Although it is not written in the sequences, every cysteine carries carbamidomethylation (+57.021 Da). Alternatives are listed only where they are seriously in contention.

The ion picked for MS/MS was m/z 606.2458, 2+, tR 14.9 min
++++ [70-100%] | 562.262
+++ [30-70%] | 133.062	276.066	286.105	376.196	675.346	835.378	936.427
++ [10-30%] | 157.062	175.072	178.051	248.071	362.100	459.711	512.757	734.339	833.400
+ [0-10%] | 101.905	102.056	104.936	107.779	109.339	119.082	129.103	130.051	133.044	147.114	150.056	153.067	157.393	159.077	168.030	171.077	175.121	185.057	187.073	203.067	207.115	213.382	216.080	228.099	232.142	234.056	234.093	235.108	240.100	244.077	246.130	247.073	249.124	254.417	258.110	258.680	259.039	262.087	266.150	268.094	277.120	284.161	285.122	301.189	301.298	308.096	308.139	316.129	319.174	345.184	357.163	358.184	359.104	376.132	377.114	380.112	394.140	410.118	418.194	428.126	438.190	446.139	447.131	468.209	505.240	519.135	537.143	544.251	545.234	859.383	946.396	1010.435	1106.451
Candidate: DCTCLGEGSGR
ID confidence: very high, 99%
Modified residues: only the fixed ones
Chemical formula: C44H74N16O20S2
Calculated mass: 1210.4707 Da
Mass error: +5.3 ppm
Explained intensity: 55%
Bond coverage: 9 of 10
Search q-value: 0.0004
Taxon: Homo sapiens
Neutral mass: 1210.477 Da
Specificity: one end was not made by the enzyme
Assignments:
102.056	E immonium
133.044	C(cam) immonium
159.077	int GE-CO
175.121	y1
187.073	int GE
232.142	y2
234.093	int CT-CO
244.077	int CT-H2O
248.071	a2
262.087	int CT
276.066	b2
319.174	y3
358.184	y4-H2O
359.104	b3-H2O
376.196	y4
377.114	b3
418.194	y8(2+)
459.711	y9-H2O(2+)
505.240	y5
519.135	b4-H2O
537.143	b4
544.251	y6-H2O
545.234	y6-NH3
562.262	y6
675.346	y7
835.378	y8
936.427	y9

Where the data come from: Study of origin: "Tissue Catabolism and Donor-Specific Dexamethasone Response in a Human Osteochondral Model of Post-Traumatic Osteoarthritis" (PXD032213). Source species: Homo sapiens. The sample: material: explant culture medium; clinical group: normal (Collins grade 0-1); treatment: mechanical injury + TNF-alpha/IL-6/sIL-6R; dose: 60% strain impact; 25 ng/mL TNF-alpha + 50 ng/mL IL-6 + 250 ng/mL sIL-6R; time: pooled medium days 3-21; medium: low-glucose phenol red-free DMEM. Protease for the digest: trypsin. Which instrument and fragmentation? Q Exactive HF-X and HCD.